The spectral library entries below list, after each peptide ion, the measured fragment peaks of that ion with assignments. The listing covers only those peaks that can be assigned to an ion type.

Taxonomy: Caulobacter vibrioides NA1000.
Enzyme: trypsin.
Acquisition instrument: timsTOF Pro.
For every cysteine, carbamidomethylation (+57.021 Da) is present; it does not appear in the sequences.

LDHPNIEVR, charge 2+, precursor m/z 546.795
253.092(61) int(DH)
274.188(47) y2
348.167(52) b3-H2O
357.178(16) int(NIE)
366.177(174) b3
386.204(21) y3-NH3
403.232(23) y3
423.731(49) y7-H2O^2
424.232(72) y7-NH3^2
454.232(14) int(PNIE)
481.251(30) y8-H2O^2
499.287(13) y4-NH3
516.310(24) y4
613.336(40) y5-NH3
630.356(68) y5
710.391(17) y6-NH3
727.411(1000) y6
864.473(196) y7
979.498(74) y8
How sure: 0.99